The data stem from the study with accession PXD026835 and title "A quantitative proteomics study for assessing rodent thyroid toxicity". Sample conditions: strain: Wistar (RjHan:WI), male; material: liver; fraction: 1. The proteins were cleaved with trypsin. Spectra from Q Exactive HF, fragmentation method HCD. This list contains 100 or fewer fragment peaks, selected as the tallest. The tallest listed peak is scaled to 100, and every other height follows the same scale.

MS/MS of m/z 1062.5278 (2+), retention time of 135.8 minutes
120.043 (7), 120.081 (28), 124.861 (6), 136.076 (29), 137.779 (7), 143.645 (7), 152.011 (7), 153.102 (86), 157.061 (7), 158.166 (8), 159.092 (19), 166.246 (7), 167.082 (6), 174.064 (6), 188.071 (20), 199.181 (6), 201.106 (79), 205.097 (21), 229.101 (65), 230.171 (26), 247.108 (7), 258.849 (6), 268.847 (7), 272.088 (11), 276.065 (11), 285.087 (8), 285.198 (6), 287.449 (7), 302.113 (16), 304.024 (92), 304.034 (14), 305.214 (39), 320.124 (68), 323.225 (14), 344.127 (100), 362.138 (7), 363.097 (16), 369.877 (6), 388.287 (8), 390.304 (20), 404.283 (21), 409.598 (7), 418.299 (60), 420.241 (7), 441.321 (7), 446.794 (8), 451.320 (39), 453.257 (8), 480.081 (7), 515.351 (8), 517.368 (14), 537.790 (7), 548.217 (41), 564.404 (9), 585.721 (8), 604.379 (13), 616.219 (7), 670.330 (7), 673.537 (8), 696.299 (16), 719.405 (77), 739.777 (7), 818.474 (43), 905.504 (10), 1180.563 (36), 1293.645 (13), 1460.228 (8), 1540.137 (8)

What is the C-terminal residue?
W, that is, tryptophan.

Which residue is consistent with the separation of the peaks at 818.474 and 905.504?
The two peaks differ by 87.030; this matches serine (S), residue mass 87.032.

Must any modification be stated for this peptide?
Yes. The peptide carries the following: a TMTpro tag on the N-terminus and carbamidomethylation on C6.

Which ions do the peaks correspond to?
y1 205.097, y2 320.124, y4 548.217, b1 418.299, b2 604.379, b3 719.405, b4 818.474, b5 905.504, b7 1180.563, b8 1293.645, y2-H2O 302.113, a1 390.304, int. PMD 344.127, int. SC[+57.0215]D 363.097, W immonium 159.092, intact tag 305.214

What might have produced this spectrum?
1) [+304.2071]-LWDVSC[+57.0215]DLLGLPMDW 99%

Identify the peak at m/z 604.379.
Ion: b2. m/z: 604.379. Corresponds to the first 2 residues (LW), charge 1+.

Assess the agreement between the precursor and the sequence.
The theoretical m/z is 1062.5269, which gives an error of +0.9 ppm.

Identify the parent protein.
RCG62303, isoform CRA_b (rCG_62303, A6HCG8), residues 231 to 245; the same sequence is also encoded elsewhere (other genes: 1).